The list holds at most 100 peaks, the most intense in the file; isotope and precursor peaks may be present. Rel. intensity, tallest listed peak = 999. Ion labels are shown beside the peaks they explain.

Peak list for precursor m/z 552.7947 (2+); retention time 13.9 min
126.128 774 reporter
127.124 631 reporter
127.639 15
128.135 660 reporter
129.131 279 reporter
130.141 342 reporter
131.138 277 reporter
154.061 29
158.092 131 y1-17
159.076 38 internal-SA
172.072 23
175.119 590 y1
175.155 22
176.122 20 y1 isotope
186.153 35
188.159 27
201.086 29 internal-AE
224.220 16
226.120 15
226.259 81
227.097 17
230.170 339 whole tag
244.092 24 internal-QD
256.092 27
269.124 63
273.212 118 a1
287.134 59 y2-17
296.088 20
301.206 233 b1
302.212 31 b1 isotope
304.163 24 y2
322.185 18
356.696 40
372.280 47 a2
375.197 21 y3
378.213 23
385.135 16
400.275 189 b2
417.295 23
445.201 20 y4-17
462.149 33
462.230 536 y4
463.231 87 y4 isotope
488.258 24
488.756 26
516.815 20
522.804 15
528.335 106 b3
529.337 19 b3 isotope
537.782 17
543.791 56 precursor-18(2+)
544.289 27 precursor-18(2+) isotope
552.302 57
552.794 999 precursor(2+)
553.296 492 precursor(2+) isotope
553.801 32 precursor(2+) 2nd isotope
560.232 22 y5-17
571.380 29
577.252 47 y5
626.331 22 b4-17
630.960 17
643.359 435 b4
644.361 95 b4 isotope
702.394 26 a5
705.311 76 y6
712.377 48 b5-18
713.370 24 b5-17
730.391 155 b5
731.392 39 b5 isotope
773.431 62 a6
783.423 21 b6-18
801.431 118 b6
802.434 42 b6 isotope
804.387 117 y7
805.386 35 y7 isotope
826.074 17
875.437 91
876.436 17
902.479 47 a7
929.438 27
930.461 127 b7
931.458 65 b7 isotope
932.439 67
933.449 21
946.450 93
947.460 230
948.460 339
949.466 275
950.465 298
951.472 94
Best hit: [+229.1629]-AVQDSAER (prob. 0.99)
Mods: a TMT 6/10/11-plex tag on the N-terminus
Precursor mass error: -2.3 ppm
Intensity explained: 79%
Backbone bonds with an ion: 7 of 7
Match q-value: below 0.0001
Measured neutral mass: 1103.575 Da
Stretches of unproven order: none

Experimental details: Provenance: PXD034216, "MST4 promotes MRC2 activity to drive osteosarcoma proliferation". Organism of origin: Homo sapiens. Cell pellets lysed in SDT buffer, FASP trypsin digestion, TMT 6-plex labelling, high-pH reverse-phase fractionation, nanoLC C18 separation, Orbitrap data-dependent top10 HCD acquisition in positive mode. The sample: strain: SaOS-2; material: osteosarcoma cells; tmt mix: MST4 overexpression and empty vector control, three replicates each. Protease used: trypsin. The mass spectrometer used was Orbitrap Fusion, with HCD as the fragmentation method.